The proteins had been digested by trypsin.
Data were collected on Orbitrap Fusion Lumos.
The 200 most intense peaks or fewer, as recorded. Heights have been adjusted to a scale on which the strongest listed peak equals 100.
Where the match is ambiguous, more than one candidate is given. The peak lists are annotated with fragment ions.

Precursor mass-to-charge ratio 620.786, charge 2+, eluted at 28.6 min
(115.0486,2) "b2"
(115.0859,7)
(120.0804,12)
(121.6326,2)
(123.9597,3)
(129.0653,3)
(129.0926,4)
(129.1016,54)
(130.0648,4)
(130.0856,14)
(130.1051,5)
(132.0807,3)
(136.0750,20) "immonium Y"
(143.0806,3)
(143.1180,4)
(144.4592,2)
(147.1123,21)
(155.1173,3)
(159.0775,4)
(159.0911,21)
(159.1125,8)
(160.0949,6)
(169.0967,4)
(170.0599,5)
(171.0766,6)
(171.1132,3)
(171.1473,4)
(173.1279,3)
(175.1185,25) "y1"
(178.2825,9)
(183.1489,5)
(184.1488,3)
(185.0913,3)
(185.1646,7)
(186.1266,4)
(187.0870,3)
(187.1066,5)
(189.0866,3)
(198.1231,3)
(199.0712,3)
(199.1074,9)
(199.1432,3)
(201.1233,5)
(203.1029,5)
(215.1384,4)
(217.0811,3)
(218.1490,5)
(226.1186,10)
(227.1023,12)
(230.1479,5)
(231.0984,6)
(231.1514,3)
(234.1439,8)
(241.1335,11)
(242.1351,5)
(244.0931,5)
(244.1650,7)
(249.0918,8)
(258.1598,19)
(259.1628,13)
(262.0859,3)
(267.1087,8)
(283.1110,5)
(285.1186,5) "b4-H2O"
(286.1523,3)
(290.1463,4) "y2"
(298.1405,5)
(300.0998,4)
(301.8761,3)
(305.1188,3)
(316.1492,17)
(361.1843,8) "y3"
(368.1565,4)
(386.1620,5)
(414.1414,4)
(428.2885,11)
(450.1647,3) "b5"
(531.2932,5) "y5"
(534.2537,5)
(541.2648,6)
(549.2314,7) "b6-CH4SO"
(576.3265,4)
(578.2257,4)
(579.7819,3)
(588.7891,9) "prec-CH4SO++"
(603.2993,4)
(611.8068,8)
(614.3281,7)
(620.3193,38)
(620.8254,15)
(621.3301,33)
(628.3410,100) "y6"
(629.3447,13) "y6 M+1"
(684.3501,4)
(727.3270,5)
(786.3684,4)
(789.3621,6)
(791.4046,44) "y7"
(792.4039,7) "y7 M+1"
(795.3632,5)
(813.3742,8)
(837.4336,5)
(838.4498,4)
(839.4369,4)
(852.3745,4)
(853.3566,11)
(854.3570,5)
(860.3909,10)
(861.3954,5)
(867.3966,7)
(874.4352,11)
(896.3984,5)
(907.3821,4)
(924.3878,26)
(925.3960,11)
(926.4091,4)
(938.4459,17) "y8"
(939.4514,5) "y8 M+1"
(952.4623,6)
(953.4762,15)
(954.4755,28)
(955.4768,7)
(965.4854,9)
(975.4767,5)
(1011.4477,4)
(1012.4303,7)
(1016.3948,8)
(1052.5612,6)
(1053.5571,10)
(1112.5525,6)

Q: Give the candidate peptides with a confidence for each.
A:
* GGSTM[+15.9949]YPGIADR (prob. 99%)

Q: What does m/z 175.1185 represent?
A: The peak at m/z 175.1185 is the ion y1, which here means the last residue (R), charge 1+.

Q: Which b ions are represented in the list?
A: b2 and b5.